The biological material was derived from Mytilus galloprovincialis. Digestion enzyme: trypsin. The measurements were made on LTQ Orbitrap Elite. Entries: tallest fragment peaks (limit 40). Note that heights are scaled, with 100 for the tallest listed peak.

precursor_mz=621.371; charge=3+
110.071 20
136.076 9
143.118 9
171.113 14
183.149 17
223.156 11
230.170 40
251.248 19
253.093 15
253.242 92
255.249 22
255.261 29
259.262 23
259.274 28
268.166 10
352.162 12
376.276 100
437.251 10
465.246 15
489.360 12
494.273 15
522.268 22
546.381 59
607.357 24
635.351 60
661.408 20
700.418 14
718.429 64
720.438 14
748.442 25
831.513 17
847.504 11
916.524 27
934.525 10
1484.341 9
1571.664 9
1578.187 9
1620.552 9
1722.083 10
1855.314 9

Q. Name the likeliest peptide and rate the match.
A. IGLVDHIVSPLGDGLK(tmt), probability 99%

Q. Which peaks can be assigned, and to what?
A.
110.07 → imm. H
143.12 → a2
171.11 → b2
230.17 → tag ion
253.09 → internal DH
268.17 → internal PLG
352.16 → internal VDH
376.28 → y1
437.25 → internal HIVS
465.25 → internal LVDH
489.36 → y2
546.38 → y3
607.36 → a6
635.35 → b6
661.41 → y4
700.42 → y5-H2O
718.43 → y5
720.44 → a7
748.44 → b7
831.51 → y6
847.50 → b8
916.52 → b9-H2O

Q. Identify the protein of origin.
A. Trifunctional enzyme subunit alpha, mitochondrial (MGAL_10B033388, A0A8B6CMG1), residues 214 to 229.

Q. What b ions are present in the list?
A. b2, b6, b7 and b8.

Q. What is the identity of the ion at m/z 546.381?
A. What appears at m/z 546.381 is y3, namely the last 3 residues (GLK), charge 1+.